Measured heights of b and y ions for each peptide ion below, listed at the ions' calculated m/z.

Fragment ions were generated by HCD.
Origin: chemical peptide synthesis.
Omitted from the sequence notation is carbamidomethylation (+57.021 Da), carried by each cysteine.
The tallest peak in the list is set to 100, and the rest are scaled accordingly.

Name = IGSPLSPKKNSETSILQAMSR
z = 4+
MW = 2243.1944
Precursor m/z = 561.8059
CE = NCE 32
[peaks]
m/z = 464.229 h = 100 ann = y4
m/z = 592.287 h = 95 ann = y5
m/z = 705.371 h = 64 ann = y6
m/z = 171.113 h = 34 ann = b2
m/z = 393.191 h = 33 ann = y3
m/z = 175.119 h = 21 ann = y1
m/z = 770.422 h = 21 ann = b15++
m/z = 262.151 h = 21 ann = y2
m/z = 713.880 h = 17 ann = b14++
m/z = 711.044 h = 13 ann = y20+++
m/z = 258.145 h = 13 ann = b3
m/z = 818.455 h = 10 ann = y7
m/z = 826.965 h = 10 ann = b16++
m/z = 353.189 h = 9 ann = y6++
m/z = 663.026 h = 8 ann = y18+++
m/z = 945.509 h = 7 ann = y17++
m/z = 355.198 h = 7 ann = b4
m/z = 468.282 h = 6 ann = b5
m/z = 888.967 h = 6 ann = y16++
m/z = 555.314 h = 5 ann = b6
m/z = 555.319 h = 5 ann = b11++
m/z = 296.647 h = 5 ann = y5++
m/z = 668.830 h = 5 ann = y12++
m/z = 845.451 h = 5 ann = y15++
m/z = 1037.552 h = 4 ann = y19++
m/z = 1006.535 h = 4 ann = y9
m/z = 692.037 h = 4 ann = y19+++
m/z = 453.247 h = 3 ann = y8++
END

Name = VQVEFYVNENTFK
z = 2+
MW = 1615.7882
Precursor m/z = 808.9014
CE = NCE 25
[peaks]
m/z = 228.134 h = 100 ann = b2
m/z = 1389.668 h = 66 ann = y11
m/z = 1290.600 h = 46 ann = y10
m/z = 1161.557 h = 40 ann = y9
m/z = 1014.489 h = 38 ann = y8
m/z = 327.203 h = 26 ann = b3
m/z = 851.426 h = 26 ann = y7
m/z = 752.357 h = 25 ann = y6
m/z = 456.245 h = 15 ann = b4
m/z = 766.377 h = 7 ann = b6
m/z = 603.314 h = 7 ann = b5
m/z = 638.314 h = 7 ann = y5
m/z = 509.272 h = 6 ann = y4
m/z = 759.367 h = 5 ann = y12++
m/z = 695.338 h = 4 ann = y11++
m/z = 294.181 h = 3 ann = y2
m/z = 865.445 h = 3 ann = b7
m/z = 395.229 h = 3 ann = y3
m/z = 581.282 h = 3 ann = y9++
m/z = 147.113 h = 3 ann = y1
m/z = 1108.531 h = 1 ann = b9
m/z = 1323.622 h = 1 ann = b11
m/z = 645.804 h = 1 ann = y10++
m/z = 1517.727 h = 1 ann = y12
m/z = 507.748 h = 1 ann = y8++
END

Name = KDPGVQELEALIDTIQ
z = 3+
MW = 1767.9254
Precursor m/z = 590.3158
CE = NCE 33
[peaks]
m/z = 147.076 h = 100 ann = y1
m/z = 811.935 h = 43 ann = b15++
m/z = 590.814 h = 22 ann = b11++
m/z = 647.356 h = 16 ann = b12++
m/z = 704.870 h = 14 ann = b13++
m/z = 260.160 h = 12 ann = y2
m/z = 244.129 h = 11 ann = b2
m/z = 534.272 h = 6 ann = b10++
m/z = 497.272 h = 4 ann = b5
m/z = 341.182 h = 2 ann = b3
END

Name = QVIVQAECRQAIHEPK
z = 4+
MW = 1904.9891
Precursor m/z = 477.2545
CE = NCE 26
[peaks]
m/z = 669.833 h = 100 ann = y11++
m/z = 733.862 h = 75 ann = y12++
m/z = 244.166 h = 52 ann = y2
m/z = 522.600 h = 43 ann = y13+++
m/z = 489.577 h = 27 ann = y12+++
m/z = 783.396 h = 27 ann = y13++
m/z = 634.314 h = 27 ann = y10++
m/z = 228.134 h = 21 ann = b2
m/z = 569.793 h = 21 ann = y9++
m/z = 446.891 h = 19 ann = y11+++
m/z = 510.267 h = 17 ann = y4
m/z = 560.295 h = 14 ann = y14+++
m/z = 380.198 h = 9 ann = y9+++
m/z = 341.218 h = 7 ann = b3
m/z = 147.113 h = 5 ann = y1
m/z = 255.637 h = 5 ann = y4++
m/z = 587.302 h = 4 ann = b15+++
m/z = 440.287 h = 4 ann = b4
m/z = 623.351 h = 4 ann = y5
m/z = 373.208 h = 4 ann = y3
m/z = 423.212 h = 3 ann = y10+++
m/z = 593.317 h = 2 ann = y15+++
m/z = 489.778 h = 2 ann = y8++
END

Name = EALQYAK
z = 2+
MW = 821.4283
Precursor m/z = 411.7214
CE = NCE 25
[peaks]
m/z = 381.213 h = 100 ann = y3
m/z = 509.272 h = 66 ann = y4
m/z = 622.356 h = 45 ann = y5
m/z = 218.150 h = 33 ann = y2
m/z = 147.113 h = 27 ann = y1
m/z = 311.682 h = 26 ann = y5++
m/z = 693.393 h = 8 ann = y6
m/z = 201.087 h = 8 ann = b2
m/z = 255.140 h = 3 ann = y4++
m/z = 347.200 h = 1 ann = y6++
m/z = 442.230 h = 1 ann = b4
END

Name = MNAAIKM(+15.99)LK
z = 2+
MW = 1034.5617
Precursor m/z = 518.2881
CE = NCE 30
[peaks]
m/z = 246.091 h = 100 ann = b2
m/z = 452.768 h = 75 ann = y8++
m/z = 790.486 h = 71 ann = y7
m/z = 317.128 h = 63 ann = b3
m/z = 719.448 h = 60 ann = y6
m/z = 395.746 h = 56 ann = y7++
m/z = 648.411 h = 49 ann = y5
m/z = 535.327 h = 46 ann = y4
m/z = 904.528 h = 35 ann = y8
m/z = 407.232 h = 30 ann = y3
m/z = 147.113 h = 25 ann = y1
m/z = 388.165 h = 22 ann = b4
m/z = 260.197 h = 10 ann = y2
m/z = 501.249 h = 10 ann = b5
m/z = 360.228 h = 10 ann = y6++
m/z = 889.463 h = 6 ann = b8
m/z = 776.379 h = 5 ann = b7
m/z = 324.709 h = 4 ann = y5++
m/z = 629.344 h = 3 ann = b6
END

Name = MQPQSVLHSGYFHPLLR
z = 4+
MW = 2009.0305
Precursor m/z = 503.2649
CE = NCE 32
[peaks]
m/z = 498.340 h = 100 ann = y4
m/z = 584.318 h = 51 ann = y15+++
m/z = 260.106 h = 44 ann = b2
m/z = 763.417 h = 39 ann = y13++
m/z = 613.825 h = 37 ann = y10++
m/z = 1089.584 h = 27 ann = y9
m/z = 545.296 h = 24 ann = y9++
m/z = 249.674 h = 20 ann = y4++
m/z = 635.399 h = 20 ann = y5
m/z = 670.367 h = 16 ann = y11++
m/z = 1002.552 h = 14 ann = y8
m/z = 175.119 h = 13 ann = y1
m/z = 782.467 h = 13 ann = y6
m/z = 318.203 h = 10 ann = y5++
m/z = 827.447 h = 10 ann = y14++
m/z = 401.287 h = 7 ann = y3
m/z = 509.281 h = 7 ann = y13+++
m/z = 1226.643 h = 6 ann = y10
m/z = 719.901 h = 6 ann = y12++
m/z = 288.203 h = 6 ann = y2
m/z = 945.531 h = 5 ann = y7
m/z = 501.780 h = 4 ann = y8++
m/z = 409.552 h = 4 ann = y10+++
m/z = 391.737 h = 3 ann = y6++
m/z = 551.967 h = 2 ann = y14+++
m/z = 447.247 h = 2 ann = y11+++
m/z = 473.269 h = 1 ann = y7++
m/z = 480.270 h = 1 ann = y12+++
m/z = 1339.727 h = 1 ann = y11
END

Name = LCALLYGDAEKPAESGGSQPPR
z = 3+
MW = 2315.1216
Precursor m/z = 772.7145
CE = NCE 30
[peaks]
m/z = 345.159 h = 100 ann = b3
m/z = 1082.522 h = 67 ann = y11
m/z = 873.408 h = 62 ann = y17++
m/z = 274.122 h = 43 ann = b2
m/z = 791.876 h = 39 ann = y16++
m/z = 458.243 h = 39 ann = b4
m/z = 929.950 h = 37 ann = y18++
m/z = 1022.011 h = 31 ann = y20++
m/z = 986.492 h = 21 ann = y19++
m/z = 369.224 h = 18 ann = y3
m/z = 605.812 h = 16 ann = y12++
m/z = 785.390 h = 15 ann = y8
m/z = 705.852 h = 11 ann = y14++
m/z = 541.765 h = 10 ann = y11++
m/z = 698.358 h = 8 ann = y7
m/z = 571.327 h = 7 ann = b5
m/z = 1210.617 h = 7 ann = y12
m/z = 914.433 h = 6 ann = y9
m/z = 763.366 h = 6 ann = y15++
m/z = 985.470 h = 5 ann = y10
m/z = 1102.026 h = 4 ann = y21++
m/z = 641.337 h = 4 ann = y6
m/z = 670.334 h = 4 ann = y13++
m/z = 734.391 h = 3 ann = b6
m/z = 175.119 h = 3 ann = y1
m/z = 1339.660 h = 3 ann = y13
m/z = 497.283 h = 2 ann = y4
m/z = 272.172 h = 2 ann = y2
m/z = 584.315 h = 2 ann = y5
m/z = 1410.697 h = 2 ann = y14
m/z = 1582.746 h = 2 ann = y16
m/z = 977.476 h = 1 ann = b9
END

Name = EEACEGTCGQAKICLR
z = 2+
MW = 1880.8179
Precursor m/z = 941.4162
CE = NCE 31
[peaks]
m/z = 1263.630 h = 100 ann = y11
m/z = 448.234 h = 79 ann = y3
m/z = 1105.561 h = 51 ann = y9
m/z = 1392.672 h = 50 ann = y12
m/z = 945.530 h = 50 ann = y8
m/z = 175.119 h = 49 ann = y1
m/z = 812.374 h = 42 ann = y14++
m/z = 776.855 h = 39 ann = y13++
m/z = 561.318 h = 37 ann = y4
m/z = 760.450 h = 26 ann = y6
m/z = 1206.608 h = 26 ann = y10
m/z = 632.318 h = 24 ann = y11++
m/z = 288.203 h = 21 ann = y2
m/z = 696.840 h = 21 ann = y12++
m/z = 1552.703 h = 20 ann = y13
END

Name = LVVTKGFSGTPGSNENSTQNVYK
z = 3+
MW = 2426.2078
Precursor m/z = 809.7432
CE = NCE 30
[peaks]
m/z = 719.334 h = 100 ann = y13++
m/z = 213.160 h = 40 ann = b2
m/z = 310.176 h = 39 ann = y2
m/z = 990.562 h = 32 ann = b10
m/z = 953.469 h = 29 ann = y8
m/z = 839.426 h = 26 ann = y7
m/z = 1437.661 h = 18 ann = y13
m/z = 523.287 h = 16 ann = y4
m/z = 1108.035 h = 16 ann = y21++
m/z = 147.113 h = 14 ann = y1
m/z = 651.346 h = 14 ann = y5
m/z = 1082.511 h = 13 ann = y9
m/z = 752.394 h = 13 ann = y6
m/z = 1340.608 h = 11 ann = y12
m/z = 1196.554 h = 10 ann = y10
m/z = 312.228 h = 7 ann = b3
m/z = 1058.501 h = 7 ann = y20++
m/z = 409.245 h = 6 ann = y3
m/z = 1283.586 h = 6 ann = y11
m/z = 889.514 h = 5 ann = b9
m/z = 737.880 h = 5 ann = b15++
END

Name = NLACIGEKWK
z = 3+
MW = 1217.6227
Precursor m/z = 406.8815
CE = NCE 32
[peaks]
m/z = 647.351 h = 100 ann = y5
m/z = 460.737 h = 55 ann = y7++
m/z = 760.435 h = 52 ann = y6
m/z = 333.192 h = 46 ann = y2
m/z = 324.179 h = 42 ann = y5++
m/z = 496.255 h = 35 ann = y8++
m/z = 147.113 h = 25 ann = y1
m/z = 461.287 h = 20 ann = y3
m/z = 380.721 h = 16 ann = y6++
m/z = 228.134 h = 12 ann = b2
m/z = 920.466 h = 8 ann = y7
m/z = 590.330 h = 8 ann = y4
m/z = 552.797 h = 3 ann = y9++
m/z = 299.171 h = 3 ann = b3
m/z = 991.503 h = 2 ann = y8
m/z = 231.147 h = 2 ann = y3++
m/z = 295.668 h = 2 ann = y4++
m/z = 443.726 h = 1 ann = b8++
m/z = 758.350 h = 1 ann = b7
END

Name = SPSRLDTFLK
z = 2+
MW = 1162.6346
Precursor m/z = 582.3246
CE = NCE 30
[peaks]
m/z = 904.452 h = 100 ann = b8
m/z = 147.113 h = 75 ann = y1
m/z = 1017.536 h = 75 ann = b9
m/z = 656.336 h = 55 ann = b6
m/z = 508.313 h = 37 ann = y4
m/z = 260.197 h = 36 ann = y2
m/z = 757.384 h = 28 ann = b7
m/z = 452.730 h = 8 ann = b8++
m/z = 538.809 h = 8 ann = y9++
m/z = 379.196 h = 7 ann = b7++
m/z = 407.265 h = 6 ann = y3
m/z = 490.282 h = 2 ann = y8++
m/z = 428.225 h = 2 ann = b4
m/z = 185.092 h = 2 ann = b2
m/z = 979.557 h = 2 ann = y8
m/z = 736.424 h = 2 ann = y6
m/z = 541.309 h = 2 ann = b5
m/z = 623.340 h = 1 ann = y5
END